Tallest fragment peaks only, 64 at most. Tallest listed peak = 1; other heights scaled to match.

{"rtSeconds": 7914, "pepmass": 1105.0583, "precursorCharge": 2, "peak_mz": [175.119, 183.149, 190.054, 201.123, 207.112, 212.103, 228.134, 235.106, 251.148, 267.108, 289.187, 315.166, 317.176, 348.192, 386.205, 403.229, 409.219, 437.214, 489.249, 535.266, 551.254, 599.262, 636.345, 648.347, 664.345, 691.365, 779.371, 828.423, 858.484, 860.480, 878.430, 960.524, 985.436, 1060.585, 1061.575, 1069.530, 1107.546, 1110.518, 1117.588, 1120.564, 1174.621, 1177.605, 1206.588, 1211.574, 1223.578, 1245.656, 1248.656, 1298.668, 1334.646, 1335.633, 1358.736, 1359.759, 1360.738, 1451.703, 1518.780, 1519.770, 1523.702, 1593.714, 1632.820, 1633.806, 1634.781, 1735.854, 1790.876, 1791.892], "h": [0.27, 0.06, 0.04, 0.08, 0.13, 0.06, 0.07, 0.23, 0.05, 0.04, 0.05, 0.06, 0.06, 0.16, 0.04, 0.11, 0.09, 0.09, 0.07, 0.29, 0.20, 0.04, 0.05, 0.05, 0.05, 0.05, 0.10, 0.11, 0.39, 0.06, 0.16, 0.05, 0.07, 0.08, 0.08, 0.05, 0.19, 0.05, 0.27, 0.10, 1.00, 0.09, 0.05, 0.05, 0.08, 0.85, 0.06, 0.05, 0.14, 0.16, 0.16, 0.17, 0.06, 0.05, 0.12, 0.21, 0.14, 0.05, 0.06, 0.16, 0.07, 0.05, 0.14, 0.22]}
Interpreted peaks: 175.12 -> y1 +R, 535.27 -> y4 +TC(+57.02)V, 648.35 -> y5 +L, 858.48 -> y7 +PL, 1060.59 -> y9 +TT, 1117.59 -> y10 +G, 1174.62 -> y11 +G, 1245.66 -> y12 +A, 1358.74 -> y13 +L, 1518.78 -> y14 +C(+57.02), 1632.82 -> y15 +N, 1790.88 -> y17 +GT, 1069.53 -> y20(2+) +YIA, 235.11 -> b2 +AY, 348.19 -> b3 +I, 207.11 -> a2, 1791.89 -> y17 iso1
Best candidate: AYIAGTNC(+57.02)LAGGTTPLLTC(+57.02)VR
Confidence: 0.99
PTMs: carbamidomethylation on C8 and carbamidomethylation on C19
Chemical formula: C94H157N27O30S2
Monoisotopic mass: 2208.1031 Da
Precursor error: -0.5 ppm
Backbone bonds with an ion: 15 of 20
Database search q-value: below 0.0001
Neutral mass: 2208.102 Da
Residues whose order the peaks leave open: G5-T6, P15-L16, T18-V20

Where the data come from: The specimen is from Schistosoma mansoni. Sample conditions: material: male head; time: adult, 45 days after mouse infection; sex: male. Protein digestion was performed with trypsin.